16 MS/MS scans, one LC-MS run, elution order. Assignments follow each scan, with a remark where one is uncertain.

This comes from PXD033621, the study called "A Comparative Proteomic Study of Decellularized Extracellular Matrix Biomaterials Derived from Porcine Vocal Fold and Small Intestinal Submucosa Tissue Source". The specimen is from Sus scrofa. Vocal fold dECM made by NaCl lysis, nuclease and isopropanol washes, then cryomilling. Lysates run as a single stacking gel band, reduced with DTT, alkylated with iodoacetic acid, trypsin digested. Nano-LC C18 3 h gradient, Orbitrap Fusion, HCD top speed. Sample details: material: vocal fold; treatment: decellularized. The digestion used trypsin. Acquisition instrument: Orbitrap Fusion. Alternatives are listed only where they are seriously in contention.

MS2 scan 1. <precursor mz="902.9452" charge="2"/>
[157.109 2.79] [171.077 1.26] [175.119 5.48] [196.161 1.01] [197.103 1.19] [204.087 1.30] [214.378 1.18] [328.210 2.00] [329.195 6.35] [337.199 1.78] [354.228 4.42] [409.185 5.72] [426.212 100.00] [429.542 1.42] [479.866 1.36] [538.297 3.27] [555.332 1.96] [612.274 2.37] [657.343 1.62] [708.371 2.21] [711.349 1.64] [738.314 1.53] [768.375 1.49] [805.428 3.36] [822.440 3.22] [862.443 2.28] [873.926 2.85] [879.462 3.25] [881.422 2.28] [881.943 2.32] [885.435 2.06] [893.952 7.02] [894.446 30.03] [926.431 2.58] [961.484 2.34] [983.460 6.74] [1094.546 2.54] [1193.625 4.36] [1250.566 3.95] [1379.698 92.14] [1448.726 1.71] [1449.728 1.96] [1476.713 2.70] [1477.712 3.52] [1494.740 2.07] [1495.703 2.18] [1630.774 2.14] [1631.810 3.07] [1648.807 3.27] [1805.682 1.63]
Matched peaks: -
Leading candidate: unassigned

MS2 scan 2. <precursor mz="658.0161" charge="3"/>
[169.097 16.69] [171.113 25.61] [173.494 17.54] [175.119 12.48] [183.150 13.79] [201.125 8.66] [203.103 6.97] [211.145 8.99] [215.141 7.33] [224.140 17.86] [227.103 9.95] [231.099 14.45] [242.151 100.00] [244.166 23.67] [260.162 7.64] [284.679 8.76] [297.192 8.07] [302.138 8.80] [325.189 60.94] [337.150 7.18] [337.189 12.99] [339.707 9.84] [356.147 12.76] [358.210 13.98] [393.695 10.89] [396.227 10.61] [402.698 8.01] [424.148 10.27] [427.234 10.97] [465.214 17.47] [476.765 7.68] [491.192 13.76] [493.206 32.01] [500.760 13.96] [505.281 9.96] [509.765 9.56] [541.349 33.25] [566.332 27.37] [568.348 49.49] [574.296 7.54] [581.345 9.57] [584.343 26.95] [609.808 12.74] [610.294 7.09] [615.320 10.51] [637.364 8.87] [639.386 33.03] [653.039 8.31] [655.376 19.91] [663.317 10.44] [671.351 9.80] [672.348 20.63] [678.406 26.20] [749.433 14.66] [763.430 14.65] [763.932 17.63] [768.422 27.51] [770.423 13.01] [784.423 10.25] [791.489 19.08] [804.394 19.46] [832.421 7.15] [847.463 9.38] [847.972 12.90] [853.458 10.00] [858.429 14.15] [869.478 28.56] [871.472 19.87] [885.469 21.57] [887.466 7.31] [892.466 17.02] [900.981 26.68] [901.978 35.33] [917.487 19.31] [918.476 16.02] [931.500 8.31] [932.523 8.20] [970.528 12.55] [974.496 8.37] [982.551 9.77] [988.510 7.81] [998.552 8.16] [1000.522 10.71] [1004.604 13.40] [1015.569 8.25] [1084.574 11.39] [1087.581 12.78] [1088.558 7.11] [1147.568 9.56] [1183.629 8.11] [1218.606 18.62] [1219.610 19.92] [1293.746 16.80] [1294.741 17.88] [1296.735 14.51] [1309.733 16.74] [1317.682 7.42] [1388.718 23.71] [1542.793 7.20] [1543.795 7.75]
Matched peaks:
244.17	y_2
358.21	y_3
584.34	y_5
655.38	y_6
784.42	y_7
885.47	y_8
998.55	y_9
1309.73	y_12
171.11	b_2
663.32	b_6
974.50	b_9
1087.58	b_10
1317.68	b_12
1388.72	b_13
892.47	y_16-H2O(2+)
Leading candidate: VAPEEHPTLLTEAP[+15.9949]LNPK, probability 45%; or VAPEEHPTLLTEAPLNP[+15.9949]K, probability 5%

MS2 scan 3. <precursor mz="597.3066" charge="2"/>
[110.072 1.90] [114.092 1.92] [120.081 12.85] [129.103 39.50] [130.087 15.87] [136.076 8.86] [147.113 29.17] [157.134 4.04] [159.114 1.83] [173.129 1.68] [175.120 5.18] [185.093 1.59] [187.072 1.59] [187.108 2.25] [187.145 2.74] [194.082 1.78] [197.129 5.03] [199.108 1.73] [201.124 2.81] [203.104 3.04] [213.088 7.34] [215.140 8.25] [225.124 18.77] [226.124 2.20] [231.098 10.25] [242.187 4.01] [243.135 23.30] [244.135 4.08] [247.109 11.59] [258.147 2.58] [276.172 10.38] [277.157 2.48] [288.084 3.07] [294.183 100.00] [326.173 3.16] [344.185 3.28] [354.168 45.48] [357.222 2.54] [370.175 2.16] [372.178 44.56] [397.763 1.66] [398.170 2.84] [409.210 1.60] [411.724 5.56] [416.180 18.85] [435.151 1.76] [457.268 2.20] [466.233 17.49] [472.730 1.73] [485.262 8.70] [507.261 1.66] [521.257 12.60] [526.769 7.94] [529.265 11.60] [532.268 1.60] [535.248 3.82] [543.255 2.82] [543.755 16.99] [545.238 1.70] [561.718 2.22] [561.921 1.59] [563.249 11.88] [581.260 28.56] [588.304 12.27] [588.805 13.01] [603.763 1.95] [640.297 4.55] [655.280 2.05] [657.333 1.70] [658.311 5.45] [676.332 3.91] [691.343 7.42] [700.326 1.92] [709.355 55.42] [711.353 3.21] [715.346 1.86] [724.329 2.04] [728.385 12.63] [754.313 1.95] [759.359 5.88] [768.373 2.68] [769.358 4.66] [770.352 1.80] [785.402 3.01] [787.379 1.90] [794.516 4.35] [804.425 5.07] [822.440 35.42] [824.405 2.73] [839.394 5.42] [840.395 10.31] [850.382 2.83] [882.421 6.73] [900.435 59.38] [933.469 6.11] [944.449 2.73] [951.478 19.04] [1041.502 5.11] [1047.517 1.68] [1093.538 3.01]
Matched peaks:
147.11	y_1
294.18	y_2
409.21	y_3
466.23	y_4
581.26	y_5
709.36	y_6
822.44	y_7
411.72	y_7(2+)
951.48	y_8
526.77	y_9(2+)
243.14	b_2
372.18	b_3
485.26	b_4
728.39	b_6
785.40	b_7
900.44	b_8
129.10	y_1-H2O
130.09	y_1-NH3
276.17	y_2-H2O
277.16	y_2-NH3
563.25	y_5-H2O
691.34	y_6-H2O
804.43	y_7-H2O
933.47	y_8-H2O
225.12	b_2-H2O
354.17	b_3-H2O
711.35	b_6-NH3
882.42	b_8-H2O
114.09	a_1
215.14	a_2
344.19	a_3
457.27	a_4
588.30	precursor-H2O(2+)
203.10	internal TE-CO
213.09	internal TE-H2O
231.10	internal TE
242.19	internal IK
288.08	internal DGD
416.18	internal KDGD
435.15	internal DGDF
120.08	immonium F
588.81	precursor-H2O(2+) isotope
Leading candidate: [+27.9949]-ITEIKDGDFK, probability 90%
Formula: C53H84N12O19
Error: +0.9 ppm
Share of listed intensity explained: 77%
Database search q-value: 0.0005

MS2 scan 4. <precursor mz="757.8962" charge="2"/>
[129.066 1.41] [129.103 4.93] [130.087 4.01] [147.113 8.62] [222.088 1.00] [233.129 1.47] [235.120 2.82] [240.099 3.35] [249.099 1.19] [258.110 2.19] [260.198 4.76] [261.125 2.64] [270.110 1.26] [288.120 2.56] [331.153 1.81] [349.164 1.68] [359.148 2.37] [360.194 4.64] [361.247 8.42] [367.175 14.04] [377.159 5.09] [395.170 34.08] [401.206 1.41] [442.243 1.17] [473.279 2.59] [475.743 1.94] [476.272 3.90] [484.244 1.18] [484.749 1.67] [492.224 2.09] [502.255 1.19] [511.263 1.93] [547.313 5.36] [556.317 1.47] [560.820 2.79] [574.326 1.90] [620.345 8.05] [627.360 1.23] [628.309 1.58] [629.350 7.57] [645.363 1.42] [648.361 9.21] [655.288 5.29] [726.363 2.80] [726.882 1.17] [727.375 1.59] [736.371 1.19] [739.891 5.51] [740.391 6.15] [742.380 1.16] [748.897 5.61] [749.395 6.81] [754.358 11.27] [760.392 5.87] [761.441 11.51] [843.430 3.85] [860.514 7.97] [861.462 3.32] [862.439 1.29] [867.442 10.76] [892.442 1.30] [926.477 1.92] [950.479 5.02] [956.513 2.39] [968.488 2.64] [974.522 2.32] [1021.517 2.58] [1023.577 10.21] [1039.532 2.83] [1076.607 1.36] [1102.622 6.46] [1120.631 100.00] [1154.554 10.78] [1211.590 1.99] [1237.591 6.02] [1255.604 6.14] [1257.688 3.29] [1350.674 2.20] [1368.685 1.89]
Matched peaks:
147.11	y_1
260.20	y_2
361.25	y_3
476.27	y_4
547.31	y_5
648.36	y_6
761.44	y_7
860.51	y_8
1023.58	y_9
1120.63	y_10
560.82	y_10(2+)
1257.69	y_11
629.35	y_11(2+)
258.11	b_2
395.17	b_3
492.22	b_4
655.29	b_5
754.36	b_6
867.44	b_7
968.49	b_8
484.75	b_8(2+)
1039.53	b_9
1154.55	b_10
1255.60	b_11
628.31	b_11(2+)
1368.69	b_12
129.10	y_1-H2O
130.09	y_1-NH3
1102.62	y_10-H2O
620.35	y_11-H2O(2+)
240.10	b_2-H2O
377.16	b_3-H2O
950.48	b_8-H2O
475.74	b_8-H2O(2+)
1021.52	b_9-H2O
511.26	b_9-H2O(2+)
1237.59	b_11-H2O
1350.67	b_12-H2O
367.18	a_3
726.36	a_6
748.90	precursor-H2O(2+)
749.40	precursor-NH3(2+)
233.13	internal PY-CO
235.12	internal HP
261.13	internal PY
270.11	internal TAD-H2O
288.12	internal TAD
360.19	internal PYV
401.21	internal LTAD
473.28	internal PYVL
574.33	internal PYVLT
645.36	internal PYVLTA
Leading candidate: T[+27.9949]QHPYVLTADTLK, probability 40%; or [+27.9949]-TQHPYVLTADTLK, probability 35%

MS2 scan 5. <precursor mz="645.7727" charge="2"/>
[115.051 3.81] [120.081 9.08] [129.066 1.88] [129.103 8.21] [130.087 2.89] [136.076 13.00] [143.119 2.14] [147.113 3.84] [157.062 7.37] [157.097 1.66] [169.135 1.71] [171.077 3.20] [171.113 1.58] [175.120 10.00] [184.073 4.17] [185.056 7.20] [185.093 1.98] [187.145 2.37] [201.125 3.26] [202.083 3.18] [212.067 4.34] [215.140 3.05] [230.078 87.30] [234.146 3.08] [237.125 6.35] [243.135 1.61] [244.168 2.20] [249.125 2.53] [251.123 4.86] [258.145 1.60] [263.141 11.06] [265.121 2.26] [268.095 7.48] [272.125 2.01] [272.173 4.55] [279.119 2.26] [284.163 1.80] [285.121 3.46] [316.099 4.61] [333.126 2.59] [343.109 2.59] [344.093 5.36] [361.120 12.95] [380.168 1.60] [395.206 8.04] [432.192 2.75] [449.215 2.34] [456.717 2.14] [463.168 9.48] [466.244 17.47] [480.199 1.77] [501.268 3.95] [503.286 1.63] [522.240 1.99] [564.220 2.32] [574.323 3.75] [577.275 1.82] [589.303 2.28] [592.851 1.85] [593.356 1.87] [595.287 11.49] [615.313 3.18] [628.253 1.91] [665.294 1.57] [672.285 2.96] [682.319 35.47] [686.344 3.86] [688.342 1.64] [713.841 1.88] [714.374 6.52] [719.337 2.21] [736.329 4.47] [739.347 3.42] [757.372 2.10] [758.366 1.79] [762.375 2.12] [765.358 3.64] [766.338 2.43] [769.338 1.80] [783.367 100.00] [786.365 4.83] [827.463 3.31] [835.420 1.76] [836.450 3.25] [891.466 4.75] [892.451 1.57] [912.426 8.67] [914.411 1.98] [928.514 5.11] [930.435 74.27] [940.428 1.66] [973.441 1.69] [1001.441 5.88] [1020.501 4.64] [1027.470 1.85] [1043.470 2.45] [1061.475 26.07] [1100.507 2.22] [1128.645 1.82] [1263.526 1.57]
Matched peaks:
175.12	y_1
395.21	y_3
466.24	y_4
595.29	y_5
682.32	y_6
783.37	y_7
930.44	y_8
1061.48	y_9
230.08	b_2
361.12	b_3
449.22	y_4-NH3
577.28	y_5-H2O
665.29	y_6-NH3
765.36	y_7-H2O
766.34	y_7-NH3
912.43	y_8-H2O
456.72	y_8-H2O(2+)
1043.47	y_9-H2O
522.24	y_9-H2O(2+)
212.07	b_2-H2O
343.11	b_3-H2O
344.09	b_3-NH3
202.08	a_2
333.13	a_3
129.07	internal AG
249.13	internal FT
251.12	internal MF-CO
279.12	internal MF
380.17	internal MFT
120.08	immonium F
136.08	immonium Y
Leading candidate: N[+0.9840]NMFTSEAGYR, probability 50%; or NN[+0.9840]MFTSEAGYR, probability 45%

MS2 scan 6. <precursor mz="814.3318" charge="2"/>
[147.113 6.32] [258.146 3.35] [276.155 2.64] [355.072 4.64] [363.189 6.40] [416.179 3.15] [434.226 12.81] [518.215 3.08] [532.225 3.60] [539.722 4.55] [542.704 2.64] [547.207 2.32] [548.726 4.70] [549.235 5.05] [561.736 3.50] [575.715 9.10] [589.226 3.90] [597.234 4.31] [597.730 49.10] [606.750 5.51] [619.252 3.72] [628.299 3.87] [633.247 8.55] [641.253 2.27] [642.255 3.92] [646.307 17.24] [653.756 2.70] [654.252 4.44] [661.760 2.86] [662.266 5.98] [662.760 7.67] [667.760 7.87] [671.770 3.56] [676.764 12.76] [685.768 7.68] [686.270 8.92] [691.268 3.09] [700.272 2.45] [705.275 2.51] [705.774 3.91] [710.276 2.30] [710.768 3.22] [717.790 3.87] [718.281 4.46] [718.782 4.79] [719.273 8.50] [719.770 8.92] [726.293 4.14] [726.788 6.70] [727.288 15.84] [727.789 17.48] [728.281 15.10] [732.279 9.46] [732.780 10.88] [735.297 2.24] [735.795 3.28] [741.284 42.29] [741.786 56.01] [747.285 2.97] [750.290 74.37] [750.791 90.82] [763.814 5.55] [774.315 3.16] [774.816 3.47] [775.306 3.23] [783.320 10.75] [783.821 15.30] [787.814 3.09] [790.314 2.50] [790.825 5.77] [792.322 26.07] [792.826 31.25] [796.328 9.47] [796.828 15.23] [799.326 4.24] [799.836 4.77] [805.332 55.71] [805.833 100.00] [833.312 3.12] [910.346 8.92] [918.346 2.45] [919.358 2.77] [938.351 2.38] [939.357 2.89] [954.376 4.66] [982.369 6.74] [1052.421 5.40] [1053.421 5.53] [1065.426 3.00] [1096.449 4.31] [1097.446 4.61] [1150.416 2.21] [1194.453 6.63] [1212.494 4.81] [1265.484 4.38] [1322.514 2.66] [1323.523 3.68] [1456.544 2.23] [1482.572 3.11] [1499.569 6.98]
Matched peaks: -
Leading candidate: none found

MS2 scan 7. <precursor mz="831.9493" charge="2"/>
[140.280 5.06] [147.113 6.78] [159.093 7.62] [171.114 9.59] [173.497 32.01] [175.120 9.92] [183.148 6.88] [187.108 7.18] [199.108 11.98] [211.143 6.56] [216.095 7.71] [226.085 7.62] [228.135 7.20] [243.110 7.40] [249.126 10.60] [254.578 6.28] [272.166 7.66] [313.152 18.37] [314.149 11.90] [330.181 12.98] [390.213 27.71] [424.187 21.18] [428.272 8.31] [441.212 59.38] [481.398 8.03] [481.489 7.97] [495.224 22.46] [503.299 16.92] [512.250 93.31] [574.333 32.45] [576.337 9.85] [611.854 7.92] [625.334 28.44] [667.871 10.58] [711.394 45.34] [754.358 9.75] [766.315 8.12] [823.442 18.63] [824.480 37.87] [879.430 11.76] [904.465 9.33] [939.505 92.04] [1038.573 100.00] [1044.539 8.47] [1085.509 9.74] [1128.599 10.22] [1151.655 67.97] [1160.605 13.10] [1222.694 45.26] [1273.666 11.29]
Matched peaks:
175.12	y_1
390.21	y_4
503.30	y_5
574.33	y_6
711.39	y_7
824.48	y_8
939.51	y_9
1038.57	y_10
1151.66	y_11
576.34	y_11(2+)
1222.69	y_12
611.85	y_12(2+)
199.11	b_2
313.15	b_3
441.21	b_4
512.25	b_5
625.33	b_6
1160.61	b_11
424.19	b_4-NH3
495.22	b_5-NH3
171.11	a_2
823.44	precursor-NH3(2+)
228.14	internal LN
243.11	internal NQ
314.15	internal NQA
Leading candidate: [+27.9949]-GLNQALVDLHALGSAR, probability 85%
Formula: C71H119N23O23
Error: -0.5 ppm
Share of listed intensity explained: 77%
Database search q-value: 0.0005

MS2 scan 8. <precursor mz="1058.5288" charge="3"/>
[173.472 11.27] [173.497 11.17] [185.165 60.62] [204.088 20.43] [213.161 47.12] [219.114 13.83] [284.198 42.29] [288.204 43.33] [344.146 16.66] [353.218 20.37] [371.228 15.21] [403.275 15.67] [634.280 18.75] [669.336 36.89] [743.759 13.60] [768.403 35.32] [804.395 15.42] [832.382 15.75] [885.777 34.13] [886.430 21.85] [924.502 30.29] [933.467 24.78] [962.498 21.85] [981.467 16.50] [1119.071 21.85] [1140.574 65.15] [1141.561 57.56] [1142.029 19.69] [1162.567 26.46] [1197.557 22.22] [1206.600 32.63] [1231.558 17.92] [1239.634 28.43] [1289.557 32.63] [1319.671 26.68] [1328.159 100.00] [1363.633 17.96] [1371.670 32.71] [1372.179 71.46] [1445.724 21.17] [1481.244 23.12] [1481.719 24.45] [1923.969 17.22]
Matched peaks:
288.20	y_2
669.34	y_5
768.40	y_6
924.50	y_8
1140.57	y_10
1239.63	y_11
1923.97	y_18
962.50	y_18(2+)
1206.60	y_23(2+)
1372.18	y_26(2+)
1445.72	y_27(2+)
1481.24	y_28(2+)
213.16	b_2
284.20	b_3
1319.67	y_25-H2O(2+)
1363.63	y_26-NH3(2+)
185.17	a_2
219.11	internal AF
Leading candidate: LVAFSPFSSSQVALEN[+0.9840]ANAVSEGVVHEDLR, probability 45%; or LVAFSPFSSSQVALENAN[+0.9840]AVSEGVVHEDLR, probability 30%

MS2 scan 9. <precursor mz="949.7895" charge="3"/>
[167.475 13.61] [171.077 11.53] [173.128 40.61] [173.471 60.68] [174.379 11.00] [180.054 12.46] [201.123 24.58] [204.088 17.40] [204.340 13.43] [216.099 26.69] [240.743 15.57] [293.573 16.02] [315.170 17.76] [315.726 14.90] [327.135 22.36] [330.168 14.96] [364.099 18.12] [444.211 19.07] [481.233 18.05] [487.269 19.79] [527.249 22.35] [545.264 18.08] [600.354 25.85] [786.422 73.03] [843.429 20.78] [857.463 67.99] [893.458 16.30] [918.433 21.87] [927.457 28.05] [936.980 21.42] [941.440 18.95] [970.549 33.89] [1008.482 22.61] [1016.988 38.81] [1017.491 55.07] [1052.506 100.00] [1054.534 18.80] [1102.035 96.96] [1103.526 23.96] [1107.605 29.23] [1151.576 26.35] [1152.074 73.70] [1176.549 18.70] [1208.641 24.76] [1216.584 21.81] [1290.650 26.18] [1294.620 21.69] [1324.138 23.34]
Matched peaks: -
Leading candidate: unknown

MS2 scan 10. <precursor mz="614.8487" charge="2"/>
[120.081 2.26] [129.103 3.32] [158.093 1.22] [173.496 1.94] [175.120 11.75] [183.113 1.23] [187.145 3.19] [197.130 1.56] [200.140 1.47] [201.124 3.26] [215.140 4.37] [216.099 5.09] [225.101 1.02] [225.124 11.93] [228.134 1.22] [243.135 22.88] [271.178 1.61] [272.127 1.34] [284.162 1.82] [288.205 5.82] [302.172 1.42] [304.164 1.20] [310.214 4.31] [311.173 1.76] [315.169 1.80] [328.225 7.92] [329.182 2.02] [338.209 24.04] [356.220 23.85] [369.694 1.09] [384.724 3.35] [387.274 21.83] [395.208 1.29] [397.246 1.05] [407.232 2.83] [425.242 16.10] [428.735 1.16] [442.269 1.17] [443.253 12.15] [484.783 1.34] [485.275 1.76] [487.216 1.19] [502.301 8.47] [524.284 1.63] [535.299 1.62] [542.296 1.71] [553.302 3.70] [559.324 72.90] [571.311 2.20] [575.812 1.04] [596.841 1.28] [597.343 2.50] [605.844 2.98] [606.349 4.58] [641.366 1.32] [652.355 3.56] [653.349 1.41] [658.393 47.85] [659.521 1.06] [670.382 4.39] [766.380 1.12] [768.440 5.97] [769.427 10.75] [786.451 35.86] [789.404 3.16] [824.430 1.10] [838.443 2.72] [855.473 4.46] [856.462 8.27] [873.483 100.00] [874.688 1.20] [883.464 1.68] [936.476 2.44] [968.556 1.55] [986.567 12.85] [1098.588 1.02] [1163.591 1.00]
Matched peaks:
175.12	y_1
288.21	y_2
387.27	y_3
502.30	y_4
559.32	y_5
658.39	y_6
786.45	y_7
873.48	y_8
986.57	y_9
243.14	b_2
356.22	b_3
443.25	b_4
571.31	b_5
670.38	b_6
158.09	y_1-NH3
271.18	y_2-NH3
485.28	y_4-NH3
542.30	y_5-NH3
641.37	y_6-NH3
768.44	y_7-H2O
769.43	y_7-NH3
384.72	y_7-H2O(2+)
855.47	y_8-H2O
856.46	y_8-NH3
428.74	y_8-NH3(2+)
968.56	y_9-H2O
484.78	y_9-H2O(2+)
225.12	b_2-H2O
338.21	b_3-H2O
425.24	b_4-H2O
553.30	b_5-H2O
653.35	b_6-NH3
215.14	a_2
328.23	a_3
605.84	precursor-H2O(2+)
183.11	internal LS-H2O
200.14	internal QV-CO
201.12	internal LS
216.10	internal SQ
228.13	internal QV
272.13	internal VGD
284.16	internal TLS-H2O
302.17	internal TLS
311.17	internal LSQ-H2O
315.17	internal SQV
329.18	internal LSQ
Leading candidate: [+27.9949]-ITLSQVGDVLR, probability 75%; or IT[+27.9949]LSQVGDVLR, probability 10%

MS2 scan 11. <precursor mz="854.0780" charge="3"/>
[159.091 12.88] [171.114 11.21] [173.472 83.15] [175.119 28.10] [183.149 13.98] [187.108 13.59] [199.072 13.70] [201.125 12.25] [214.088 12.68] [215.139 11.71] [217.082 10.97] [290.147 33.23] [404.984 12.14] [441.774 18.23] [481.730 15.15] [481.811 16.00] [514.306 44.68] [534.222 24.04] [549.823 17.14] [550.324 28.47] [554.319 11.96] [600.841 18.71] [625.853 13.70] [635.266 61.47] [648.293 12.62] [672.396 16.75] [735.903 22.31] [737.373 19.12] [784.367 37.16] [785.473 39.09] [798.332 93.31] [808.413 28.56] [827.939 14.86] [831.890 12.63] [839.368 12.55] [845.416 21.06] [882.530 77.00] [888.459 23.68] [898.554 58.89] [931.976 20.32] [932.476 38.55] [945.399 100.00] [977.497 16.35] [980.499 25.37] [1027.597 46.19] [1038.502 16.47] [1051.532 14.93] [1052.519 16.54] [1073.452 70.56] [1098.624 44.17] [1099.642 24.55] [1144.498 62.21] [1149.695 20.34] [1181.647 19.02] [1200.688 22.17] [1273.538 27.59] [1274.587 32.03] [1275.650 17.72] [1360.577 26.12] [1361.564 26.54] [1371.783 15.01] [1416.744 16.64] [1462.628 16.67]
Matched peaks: -
Leading candidate: no confident match

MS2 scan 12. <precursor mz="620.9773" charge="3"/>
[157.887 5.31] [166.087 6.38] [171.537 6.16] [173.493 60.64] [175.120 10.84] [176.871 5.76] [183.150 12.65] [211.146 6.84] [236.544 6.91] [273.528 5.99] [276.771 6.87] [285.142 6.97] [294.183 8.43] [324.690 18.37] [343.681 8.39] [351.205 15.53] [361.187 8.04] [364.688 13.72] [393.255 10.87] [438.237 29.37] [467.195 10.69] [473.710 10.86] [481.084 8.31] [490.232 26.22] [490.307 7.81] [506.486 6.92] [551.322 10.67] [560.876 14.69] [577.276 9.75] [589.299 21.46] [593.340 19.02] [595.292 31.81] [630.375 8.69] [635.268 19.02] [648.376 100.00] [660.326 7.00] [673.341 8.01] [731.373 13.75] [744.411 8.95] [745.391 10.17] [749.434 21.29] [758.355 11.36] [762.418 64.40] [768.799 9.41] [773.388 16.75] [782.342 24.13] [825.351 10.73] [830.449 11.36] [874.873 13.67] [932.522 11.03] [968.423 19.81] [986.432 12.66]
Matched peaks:
294.18	y_2
351.21	y_3
438.24	y_4
551.32	y_5
648.38	y_6
324.69	y_6(2+)
762.42	y_7
932.52	y_9
635.27	b_5
782.34	b_6
986.43	b_8
744.41	y_7-H2O
745.39	y_7-NH3
968.42	b_8-H2O
183.15	internal PI-CO
211.15	internal PI
467.20	internal DFFG
Leading candidate: [+27.9949]-EAYKDFFGINPISGFK, probability 80%

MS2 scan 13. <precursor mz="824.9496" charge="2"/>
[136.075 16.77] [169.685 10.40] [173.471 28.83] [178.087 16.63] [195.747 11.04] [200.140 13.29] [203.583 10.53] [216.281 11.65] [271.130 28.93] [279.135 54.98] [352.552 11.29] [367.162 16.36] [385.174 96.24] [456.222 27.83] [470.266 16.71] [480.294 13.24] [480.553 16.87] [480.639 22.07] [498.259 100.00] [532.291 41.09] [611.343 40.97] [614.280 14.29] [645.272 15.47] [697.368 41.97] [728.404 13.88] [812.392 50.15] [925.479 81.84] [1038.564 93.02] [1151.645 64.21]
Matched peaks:
470.27	y_4
812.39	b_6
925.48	b_7
Leading candidate: RDPKEWIPRPPEK selected as M+1, probability 55%

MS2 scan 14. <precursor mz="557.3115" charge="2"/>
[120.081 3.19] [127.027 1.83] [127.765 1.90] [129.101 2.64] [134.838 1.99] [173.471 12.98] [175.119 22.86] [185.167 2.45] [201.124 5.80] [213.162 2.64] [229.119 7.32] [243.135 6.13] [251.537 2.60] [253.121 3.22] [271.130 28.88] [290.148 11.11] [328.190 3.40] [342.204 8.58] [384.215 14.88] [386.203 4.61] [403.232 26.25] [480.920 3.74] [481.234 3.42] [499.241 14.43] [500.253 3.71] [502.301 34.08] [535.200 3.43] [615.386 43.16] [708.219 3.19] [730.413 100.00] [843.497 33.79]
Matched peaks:
175.12	y_1
290.15	y_2
403.23	y_3
502.30	y_4
615.39	y_5
730.41	y_6
843.50	y_7
271.13	b_2
384.22	b_3
499.24	b_4
386.20	y_3-NH3
253.12	b_2-H2O
481.23	b_4-H2O
243.14	a_2
185.17	internal LV-CO
201.12	internal ID-CO
213.16	internal LV
229.12	internal ID
328.19	internal DLV
342.20	internal IID
Leading candidate: [+27.9949]-EIIDLVLDR, probability 45%; or [+27.9949]-ELIDLVLDR, probability 45%

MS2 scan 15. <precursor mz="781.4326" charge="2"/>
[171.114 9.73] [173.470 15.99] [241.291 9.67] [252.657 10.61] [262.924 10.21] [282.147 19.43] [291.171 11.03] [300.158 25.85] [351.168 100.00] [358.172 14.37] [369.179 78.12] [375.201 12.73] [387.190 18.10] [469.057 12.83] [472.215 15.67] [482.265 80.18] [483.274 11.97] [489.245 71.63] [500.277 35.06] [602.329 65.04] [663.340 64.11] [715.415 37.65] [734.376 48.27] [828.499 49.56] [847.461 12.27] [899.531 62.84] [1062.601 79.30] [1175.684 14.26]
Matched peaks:
375.20	y_3
489.25	y_4
602.33	y_5
715.42	y_6
828.50	y_7
899.53	y_8
1062.60	y_9
1175.68	y_10
300.16	b_3
387.19	b_4
500.28	b_5
663.34	b_6
734.38	b_7
847.46	b_8
358.17	y_3-NH3
472.22	y_4-NH3
282.15	b_3-H2O
369.18	b_4-H2O
482.27	b_5-H2O
171.11	a_2
Leading candidate: [+27.9949]-GLTSLYALILNNNK, probability 90%
Formula: C70H116N18O22
Error: -0.3 ppm
Share of listed intensity explained: 82%
Species: Sus scrofa

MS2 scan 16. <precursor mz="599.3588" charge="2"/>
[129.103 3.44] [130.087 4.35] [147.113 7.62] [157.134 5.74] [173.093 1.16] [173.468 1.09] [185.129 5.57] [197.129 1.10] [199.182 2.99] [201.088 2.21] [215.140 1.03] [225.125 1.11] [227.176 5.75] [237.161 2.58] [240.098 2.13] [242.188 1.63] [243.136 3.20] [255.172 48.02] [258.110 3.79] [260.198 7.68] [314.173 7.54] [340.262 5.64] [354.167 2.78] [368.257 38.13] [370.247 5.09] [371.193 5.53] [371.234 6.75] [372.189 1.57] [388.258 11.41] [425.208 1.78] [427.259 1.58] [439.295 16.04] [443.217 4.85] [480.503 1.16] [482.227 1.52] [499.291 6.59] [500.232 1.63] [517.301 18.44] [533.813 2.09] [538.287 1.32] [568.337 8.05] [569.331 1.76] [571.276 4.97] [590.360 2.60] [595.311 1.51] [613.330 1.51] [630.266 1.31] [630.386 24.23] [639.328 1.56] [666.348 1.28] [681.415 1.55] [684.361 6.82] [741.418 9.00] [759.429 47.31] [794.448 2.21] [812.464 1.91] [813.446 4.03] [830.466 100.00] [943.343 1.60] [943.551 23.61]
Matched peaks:
147.11	y_1
260.20	y_2
388.26	y_3
517.30	y_4
630.39	y_5
759.43	y_6
830.47	y_7
943.55	y_8
255.17	b_2
368.26	b_3
439.30	b_4
568.34	b_5
129.10	y_1-H2O
130.09	y_1-NH3
242.19	y_2-H2O
370.25	y_3-H2O
371.23	y_3-NH3
499.29	y_4-H2O
741.42	y_6-H2O
813.45	y_7-NH3
237.16	b_2-H2O
227.18	a_2
340.26	a_3
590.36	precursor-H2O(2+)
157.13	internal LA-CO
173.09	internal AE-CO
185.13	internal LA
201.09	internal AE
215.14	internal EL-CO
225.13	internal EL-H2O
240.10	internal EQ-H2O
243.14	internal EL
258.11	internal EQ
314.17	internal LAE
371.19	internal LEQ
427.26	internal LLAE
443.22	internal AELE
Leading candidate: [+27.9949]-ILLAELEQLK, probability 90%
Formula: C55H96N12O17
Error: +1.2 ppm
Share of listed intensity explained: 91%
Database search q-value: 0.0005